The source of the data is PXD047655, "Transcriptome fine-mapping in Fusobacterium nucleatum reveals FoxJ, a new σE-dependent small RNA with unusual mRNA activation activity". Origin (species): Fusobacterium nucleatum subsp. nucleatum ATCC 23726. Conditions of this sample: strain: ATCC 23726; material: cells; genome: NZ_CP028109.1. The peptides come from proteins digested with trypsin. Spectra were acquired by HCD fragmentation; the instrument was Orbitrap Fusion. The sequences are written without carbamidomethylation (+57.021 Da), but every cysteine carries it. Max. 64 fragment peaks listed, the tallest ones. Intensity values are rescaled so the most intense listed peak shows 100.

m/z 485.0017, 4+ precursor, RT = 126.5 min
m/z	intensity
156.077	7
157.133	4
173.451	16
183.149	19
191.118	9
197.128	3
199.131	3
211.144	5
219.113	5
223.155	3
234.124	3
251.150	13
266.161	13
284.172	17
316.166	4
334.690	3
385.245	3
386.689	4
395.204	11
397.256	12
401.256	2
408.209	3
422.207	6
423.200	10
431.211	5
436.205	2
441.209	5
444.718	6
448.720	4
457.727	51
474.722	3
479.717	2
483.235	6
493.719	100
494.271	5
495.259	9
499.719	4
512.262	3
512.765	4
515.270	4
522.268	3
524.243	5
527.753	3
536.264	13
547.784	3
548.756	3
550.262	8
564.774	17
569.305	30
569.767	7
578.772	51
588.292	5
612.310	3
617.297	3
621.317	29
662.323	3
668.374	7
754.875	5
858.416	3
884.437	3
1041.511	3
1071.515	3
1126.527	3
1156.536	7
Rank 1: FAPIFSVADLGIVGDLHK with a calcium ion in place of two protons (+37.947 Da); the site is not settled
How sure: 0.90
Taxon: Fusobacterium nucleatum | Neutral mass: 1935.978 Da
Annotation: 284.172 y2+ +HK, 397.256 y3+ +L, 199.131 y3++, 569.305 y5+ +GD, 668.374 y6+ +V, 334.690 y6++, 588.292 y11++, 754.875 y14++ +FSV, 219.113 b2+ +FA, 316.166 b3+ +P, 1156.536 b11+, 266.161 y2-H2O+, 494.271 y4-H2O+, 495.259 y4-NH3+, 191.118 a2+